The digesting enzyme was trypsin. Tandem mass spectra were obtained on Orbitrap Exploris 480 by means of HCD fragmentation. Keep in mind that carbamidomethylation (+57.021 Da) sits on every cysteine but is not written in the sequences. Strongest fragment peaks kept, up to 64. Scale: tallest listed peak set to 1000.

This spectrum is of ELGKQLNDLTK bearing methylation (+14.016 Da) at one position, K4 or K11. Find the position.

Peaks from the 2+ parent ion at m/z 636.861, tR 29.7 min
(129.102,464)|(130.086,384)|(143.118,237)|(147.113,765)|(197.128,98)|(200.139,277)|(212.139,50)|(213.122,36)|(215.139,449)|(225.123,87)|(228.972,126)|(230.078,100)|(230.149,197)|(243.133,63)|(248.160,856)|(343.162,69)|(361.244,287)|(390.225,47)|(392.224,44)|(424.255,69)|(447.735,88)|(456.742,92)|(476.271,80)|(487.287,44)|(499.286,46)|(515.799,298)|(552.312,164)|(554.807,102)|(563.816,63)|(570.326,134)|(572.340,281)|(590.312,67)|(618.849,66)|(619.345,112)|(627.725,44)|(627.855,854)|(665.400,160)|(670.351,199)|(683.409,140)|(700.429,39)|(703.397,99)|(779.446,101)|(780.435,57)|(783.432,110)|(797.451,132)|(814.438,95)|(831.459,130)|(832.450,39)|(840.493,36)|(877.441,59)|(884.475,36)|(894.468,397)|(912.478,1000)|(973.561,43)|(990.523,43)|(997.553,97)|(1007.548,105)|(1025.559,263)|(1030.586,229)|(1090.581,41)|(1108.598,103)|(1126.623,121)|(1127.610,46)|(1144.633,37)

The position is K4, as in ELGK[+14.0157]QLNDLTK. y1 at 147.113, y2 at 248.160 and b8 at 912.478: consistent with K4, not with K11.

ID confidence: 0.90
Labelled peaks:
  147.113 y1
  248.160 y2
  361.244 y3
  476.271 y4
  590.312 y5
  703.397 y6
  831.459 y7
  973.561 y8
  487.287 y8++
  1030.586 y9
  515.799 y9++
  572.340 y10++
  243.133 b2
  570.326 b5
  683.409 b6
  797.451 b7
  912.478 b8
  456.742 b8++
  1025.559 b9
  129.102 y1-H2O
  130.086 y1-NH3
  230.149 y2-H2O
  225.123 b2-H2O
  424.255 b4-H2O
  552.312 b5-H2O
  665.400 b6-H2O
  779.446 b7-H2O
  390.225 b7-H2O++
  894.468 b8-H2O
  447.735 b8-H2O++
  1007.548 b9-H2O
  1108.598 b10-H2O
  554.807 b10-H2O++
  215.139 a2
  627.855 parent-H2O++
  200.139 internal GK[+14.0157]
  230.078 internal ND
  343.162 internal LND